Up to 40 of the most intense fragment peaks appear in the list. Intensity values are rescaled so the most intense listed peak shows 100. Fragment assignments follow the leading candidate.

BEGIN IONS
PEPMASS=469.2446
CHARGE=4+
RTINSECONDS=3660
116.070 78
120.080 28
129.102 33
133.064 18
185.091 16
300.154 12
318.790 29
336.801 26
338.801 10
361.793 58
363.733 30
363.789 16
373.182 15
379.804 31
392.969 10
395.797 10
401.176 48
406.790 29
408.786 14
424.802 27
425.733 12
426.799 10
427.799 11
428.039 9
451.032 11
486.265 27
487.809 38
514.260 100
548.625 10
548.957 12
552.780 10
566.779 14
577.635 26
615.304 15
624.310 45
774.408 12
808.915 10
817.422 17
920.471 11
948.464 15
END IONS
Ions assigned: 514.260 (b4), 116.070 (y1), 401.176 (b3), 624.310 (y10++), 120.080 (imm F), 486.265 (a4), 185.091 (y2-H2O), 615.304 (y10-H2O++), 373.182 (a3), 300.154 (y3)
Candidates, best first:
1. DRELISERWKNFPSP: 0.90
Modifications: none; Chemical formula: C84H128N24O25; Mass error: +0.6 ppm; Matched intensity: 40%; Bonds covered: 5 of 14; Protein: Hemopexin (HPX, P02790); Organism: Homo sapiens; Precursor neutral mass: 1872.949 Da

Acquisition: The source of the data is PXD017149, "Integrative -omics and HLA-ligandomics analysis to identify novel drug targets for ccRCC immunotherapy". This sample is of Homo sapiens origin. Recorded for this sample: material: tumor tissue; clinical group: clear cell renal cell carcinoma; extract: HLA class II peptides (Tü39 and L243 immunoprecipitation). No protease digestion was performed before the peptides were measured. Acquired on LTQ Orbitrap with HCD.